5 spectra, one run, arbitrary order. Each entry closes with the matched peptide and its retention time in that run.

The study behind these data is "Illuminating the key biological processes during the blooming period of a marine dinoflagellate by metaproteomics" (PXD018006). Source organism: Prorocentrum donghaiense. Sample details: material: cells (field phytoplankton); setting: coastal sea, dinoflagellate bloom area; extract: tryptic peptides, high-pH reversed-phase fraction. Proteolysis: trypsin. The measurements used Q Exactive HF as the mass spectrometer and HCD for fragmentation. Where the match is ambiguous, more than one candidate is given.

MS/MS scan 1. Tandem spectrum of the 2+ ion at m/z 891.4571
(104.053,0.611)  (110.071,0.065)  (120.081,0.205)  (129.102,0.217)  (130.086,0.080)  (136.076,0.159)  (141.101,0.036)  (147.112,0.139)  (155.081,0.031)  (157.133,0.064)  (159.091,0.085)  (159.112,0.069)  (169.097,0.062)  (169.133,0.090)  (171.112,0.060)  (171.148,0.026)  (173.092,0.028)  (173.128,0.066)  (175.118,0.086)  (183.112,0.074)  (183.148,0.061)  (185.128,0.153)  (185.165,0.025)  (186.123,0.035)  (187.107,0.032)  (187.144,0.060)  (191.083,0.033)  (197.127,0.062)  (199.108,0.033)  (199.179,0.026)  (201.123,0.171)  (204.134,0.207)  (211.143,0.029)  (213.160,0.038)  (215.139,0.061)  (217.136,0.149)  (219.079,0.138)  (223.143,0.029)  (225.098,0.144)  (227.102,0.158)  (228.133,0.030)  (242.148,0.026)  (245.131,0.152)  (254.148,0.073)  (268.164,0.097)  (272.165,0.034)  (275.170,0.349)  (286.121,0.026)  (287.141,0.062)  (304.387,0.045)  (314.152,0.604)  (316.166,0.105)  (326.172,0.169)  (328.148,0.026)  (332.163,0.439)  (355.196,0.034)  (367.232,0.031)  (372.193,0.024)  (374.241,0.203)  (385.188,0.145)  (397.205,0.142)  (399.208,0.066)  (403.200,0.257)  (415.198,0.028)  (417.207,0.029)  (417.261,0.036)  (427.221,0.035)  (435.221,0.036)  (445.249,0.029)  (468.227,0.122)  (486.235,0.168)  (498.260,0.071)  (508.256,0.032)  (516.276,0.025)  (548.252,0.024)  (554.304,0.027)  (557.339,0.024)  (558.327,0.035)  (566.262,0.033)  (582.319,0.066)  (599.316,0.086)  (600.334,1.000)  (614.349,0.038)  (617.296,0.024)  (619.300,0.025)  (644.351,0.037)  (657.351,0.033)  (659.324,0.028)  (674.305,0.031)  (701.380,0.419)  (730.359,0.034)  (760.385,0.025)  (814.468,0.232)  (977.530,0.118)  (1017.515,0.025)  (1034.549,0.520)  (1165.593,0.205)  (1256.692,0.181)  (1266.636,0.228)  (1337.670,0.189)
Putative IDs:
  ISMLATMGYITPEVAGK (confidence 90%)
Ions assigned:
- 104.05: imm. M
- 129.10: y1-H2O
- 130.09: y1-NH3
- 136.08: imm. Y
- 147.11: y1
- 155.08: internal-AT-H2O
- 157.13: internal-LA-CO
- 171.11: internal-VA
- 173.09: internal-AT
- 173.13: a2
- 183.11: b2-H2O
- 185.13: internal-LA
- 186.12: y2-H2O
- 187.11: y2-NH3
- 187.14: internal-IT-CO
- 191.08: internal-SM-CO
- 197.13: internal-IT-H2O
- 199.11: internal-TP
- 201.12: b2
- 204.13: y2
- 215.14: internal-IT
- 217.14: internal-ML-CO
- 219.08: internal-SM
- 227.10: internal-PE
- 228.13: internal-VAG
- 245.13: internal-ML
- 275.17: y3
- 314.15: b3-H2O
- 316.17: internal-MLA
- 326.17: internal-PEV
- 328.15: internal-TPE
- 332.16: b3
- 374.24: y4
- 397.21: internal-PEVA
- 403.20: internal-SMLA
- 427.22: internal-TPEV
- 435.22: internal-GYIT
- 445.25: b4
- 582.32: y6-H2O
- 599.32: b6-H2O
- 600.33: y6
- 701.38: y7
- 730.36: b7-H2O
- 814.47: y8
- 977.53: y9
- 1017.52: y10-NH3
- 1034.55: y10
- 1165.59: y11
- 1266.64: y12
- 1337.67: y13
tR = 49.0 min

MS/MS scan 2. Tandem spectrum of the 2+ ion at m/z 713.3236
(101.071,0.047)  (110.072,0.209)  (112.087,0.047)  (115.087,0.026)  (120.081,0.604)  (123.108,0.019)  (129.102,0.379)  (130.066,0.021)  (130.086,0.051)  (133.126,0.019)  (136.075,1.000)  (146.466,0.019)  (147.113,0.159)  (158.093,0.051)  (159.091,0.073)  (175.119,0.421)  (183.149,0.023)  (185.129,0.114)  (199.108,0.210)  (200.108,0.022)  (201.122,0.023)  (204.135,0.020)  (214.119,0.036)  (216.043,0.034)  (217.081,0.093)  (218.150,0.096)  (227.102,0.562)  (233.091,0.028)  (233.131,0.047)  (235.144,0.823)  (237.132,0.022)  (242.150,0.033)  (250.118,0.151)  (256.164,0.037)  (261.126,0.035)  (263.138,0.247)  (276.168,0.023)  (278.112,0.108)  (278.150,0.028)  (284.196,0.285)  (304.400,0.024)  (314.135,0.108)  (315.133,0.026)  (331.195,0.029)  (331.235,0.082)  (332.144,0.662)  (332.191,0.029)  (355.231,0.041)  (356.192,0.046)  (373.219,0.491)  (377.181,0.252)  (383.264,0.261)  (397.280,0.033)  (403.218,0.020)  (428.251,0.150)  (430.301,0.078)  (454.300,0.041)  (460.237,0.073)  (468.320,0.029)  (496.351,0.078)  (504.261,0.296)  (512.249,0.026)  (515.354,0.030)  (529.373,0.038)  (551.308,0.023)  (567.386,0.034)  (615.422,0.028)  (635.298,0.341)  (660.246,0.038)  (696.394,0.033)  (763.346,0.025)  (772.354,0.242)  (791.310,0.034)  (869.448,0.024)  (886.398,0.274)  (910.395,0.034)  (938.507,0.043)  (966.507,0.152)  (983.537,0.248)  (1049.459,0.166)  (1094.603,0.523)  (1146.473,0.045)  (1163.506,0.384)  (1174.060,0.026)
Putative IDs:
  YVNYNHMMPTR (confidence 99%)
Ions assigned:
- 110.07: imm. H
- 112.09: imm. R-NH3
- 136.08: imm. Y
- 158.09: y1-NH3
- 175.12: y1
- 199.11: internal-PT
- 214.12: internal-VN
- 235.14: a2
- 250.12: internal-NY-CO
- 263.14: b2
- 276.17: y2
- 278.11: internal-NY
- 356.19: y3-NH3
- 373.22: y3
- 377.18: b3
- 504.26: y4
- 635.30: y5
- 772.35: y6
- 886.40: y7
- 1049.46: y8
- 1146.47: y9-NH3
- 1163.51: y9
tR = 25.3 min

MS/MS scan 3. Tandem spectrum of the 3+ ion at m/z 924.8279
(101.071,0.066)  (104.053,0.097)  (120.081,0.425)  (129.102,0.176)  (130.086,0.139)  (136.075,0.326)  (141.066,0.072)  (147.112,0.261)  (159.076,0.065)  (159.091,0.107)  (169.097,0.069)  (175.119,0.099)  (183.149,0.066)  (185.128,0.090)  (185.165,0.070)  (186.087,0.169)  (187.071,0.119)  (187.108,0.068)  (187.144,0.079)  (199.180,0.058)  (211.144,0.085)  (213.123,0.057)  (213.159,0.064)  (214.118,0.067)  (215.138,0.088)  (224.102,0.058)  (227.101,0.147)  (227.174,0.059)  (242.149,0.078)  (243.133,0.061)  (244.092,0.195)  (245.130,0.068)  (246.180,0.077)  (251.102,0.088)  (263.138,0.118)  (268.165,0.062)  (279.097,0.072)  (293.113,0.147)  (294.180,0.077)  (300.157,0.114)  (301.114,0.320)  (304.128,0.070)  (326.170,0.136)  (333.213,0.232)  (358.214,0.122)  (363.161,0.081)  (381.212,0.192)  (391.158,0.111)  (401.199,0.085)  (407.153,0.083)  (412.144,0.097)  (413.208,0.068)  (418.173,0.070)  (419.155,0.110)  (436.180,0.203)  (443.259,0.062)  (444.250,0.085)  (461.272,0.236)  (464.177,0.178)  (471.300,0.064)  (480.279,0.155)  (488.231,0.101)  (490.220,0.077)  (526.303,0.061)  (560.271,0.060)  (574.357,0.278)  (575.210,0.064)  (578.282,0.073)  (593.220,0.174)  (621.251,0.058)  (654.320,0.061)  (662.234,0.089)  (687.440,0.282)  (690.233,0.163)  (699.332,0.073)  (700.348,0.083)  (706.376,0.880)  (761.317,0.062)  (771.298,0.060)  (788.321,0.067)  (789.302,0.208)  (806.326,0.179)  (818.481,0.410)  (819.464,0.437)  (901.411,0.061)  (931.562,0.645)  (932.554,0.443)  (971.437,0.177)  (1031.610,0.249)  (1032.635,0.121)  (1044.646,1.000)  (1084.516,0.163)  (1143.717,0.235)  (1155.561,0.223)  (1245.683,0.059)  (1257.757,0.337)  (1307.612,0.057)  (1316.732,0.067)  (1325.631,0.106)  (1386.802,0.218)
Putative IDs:
  DAGFVAMHAALASTIADVVLIPEVSFK (confidence 99%)
Ions assigned:
- 104.05: imm. M
- 120.08: imm. F
- 129.10: y1-H2O
- 130.09: y1-NH3
- 147.11: y1
- 159.08: a2
- 187.07: b2
- 244.09: b3
- 294.18: y2
- 326.17: internal-PEV
- 381.21: y3
- 391.16: b4
- 401.20: internal-TIAD
- 480.28: y4
- 490.22: b5
- 560.27: internal-PEVSF
- 578.28: b12++
- 706.38: y6
- 819.46: y7
- 932.55: y8
- 971.44: b10
- 1031.61: y9
- 1084.52: b11
- 1155.56: b12
- 1316.73: y12
- 1325.63: b14-H2O
tR = 57.1 min

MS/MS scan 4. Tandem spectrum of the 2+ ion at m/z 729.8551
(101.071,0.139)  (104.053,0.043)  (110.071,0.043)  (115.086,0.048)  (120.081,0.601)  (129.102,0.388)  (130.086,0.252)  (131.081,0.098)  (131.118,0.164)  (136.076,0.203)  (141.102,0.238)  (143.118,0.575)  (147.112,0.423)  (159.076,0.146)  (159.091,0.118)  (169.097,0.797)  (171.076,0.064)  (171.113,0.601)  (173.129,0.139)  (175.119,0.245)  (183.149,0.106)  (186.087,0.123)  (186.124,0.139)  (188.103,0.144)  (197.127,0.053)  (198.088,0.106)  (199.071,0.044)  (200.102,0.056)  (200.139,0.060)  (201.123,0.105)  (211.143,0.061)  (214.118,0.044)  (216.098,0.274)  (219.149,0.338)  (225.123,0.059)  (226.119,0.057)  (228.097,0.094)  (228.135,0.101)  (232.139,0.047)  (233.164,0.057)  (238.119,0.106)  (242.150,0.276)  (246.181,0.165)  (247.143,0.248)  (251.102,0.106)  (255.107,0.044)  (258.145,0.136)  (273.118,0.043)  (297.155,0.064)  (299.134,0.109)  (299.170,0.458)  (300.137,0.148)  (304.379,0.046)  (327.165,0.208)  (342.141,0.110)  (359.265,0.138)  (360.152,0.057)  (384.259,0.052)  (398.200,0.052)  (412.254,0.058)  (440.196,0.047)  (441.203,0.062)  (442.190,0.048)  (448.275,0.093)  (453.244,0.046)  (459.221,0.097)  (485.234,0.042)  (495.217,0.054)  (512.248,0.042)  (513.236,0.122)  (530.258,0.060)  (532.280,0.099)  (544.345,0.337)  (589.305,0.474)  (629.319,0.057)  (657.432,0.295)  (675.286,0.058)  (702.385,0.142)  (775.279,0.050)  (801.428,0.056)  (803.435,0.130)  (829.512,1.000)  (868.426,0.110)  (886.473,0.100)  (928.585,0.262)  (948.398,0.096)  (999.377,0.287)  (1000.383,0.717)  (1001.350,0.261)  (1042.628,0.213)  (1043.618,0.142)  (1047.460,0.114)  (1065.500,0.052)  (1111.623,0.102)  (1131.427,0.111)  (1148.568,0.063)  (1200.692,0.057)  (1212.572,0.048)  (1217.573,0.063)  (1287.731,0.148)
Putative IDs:
  VFFDM[Oxidation]TIGGTAAGR (confidence 99%)
Ions assigned:
- 104.05: imm. M
- 120.08: imm. F
- 175.12: y1
- 219.15: a2
- 232.14: y2
- 247.14: b2
- 532.28: y6
- 589.31: y7
- 702.39: y8
- 803.44: y9
- 886.47: y10-CH4SO
- 1065.50: y11
- 1148.57: y12-CH4SO
- 1212.57: y12
tR = 37.6 min

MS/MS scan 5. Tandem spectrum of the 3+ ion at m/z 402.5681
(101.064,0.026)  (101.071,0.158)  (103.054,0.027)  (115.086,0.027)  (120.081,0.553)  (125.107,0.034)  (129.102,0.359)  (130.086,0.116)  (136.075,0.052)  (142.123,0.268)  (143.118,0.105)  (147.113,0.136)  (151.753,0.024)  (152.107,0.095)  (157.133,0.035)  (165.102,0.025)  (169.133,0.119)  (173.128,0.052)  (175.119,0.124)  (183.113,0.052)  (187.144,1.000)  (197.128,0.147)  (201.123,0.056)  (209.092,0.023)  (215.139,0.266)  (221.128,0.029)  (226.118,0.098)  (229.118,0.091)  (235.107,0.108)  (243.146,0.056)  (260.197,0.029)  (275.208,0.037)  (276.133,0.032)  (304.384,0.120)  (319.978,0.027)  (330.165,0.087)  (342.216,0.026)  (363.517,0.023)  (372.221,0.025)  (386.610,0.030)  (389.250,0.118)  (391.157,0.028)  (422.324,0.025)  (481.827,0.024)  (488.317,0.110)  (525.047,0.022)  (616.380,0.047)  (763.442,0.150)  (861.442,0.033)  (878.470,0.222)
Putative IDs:
  LTLDFQVNKK (confidence 99%)
Ions assigned:
- 101.07: imm. Q
- 120.08: imm. F
- 129.10: y1-H2O
- 130.09: y1-NH3
- 147.11: y1
- 187.14: a2
- 197.13: b2-H2O
- 201.12: internal-LD-CO
- 215.14: b2
- 229.12: internal-LD
- 243.15: internal-NK
- 275.21: y2
- 276.13: internal-FQ
- 330.17: internal-TLD
- 342.22: internal-VNK
- 372.22: y3-NH3
- 389.25: y3
- 391.16: internal-DFQ
- 488.32: y4
- 616.38: y5
- 763.44: y6
- 861.44: y7-NH3
- 878.47: y7
tR = 32.3 min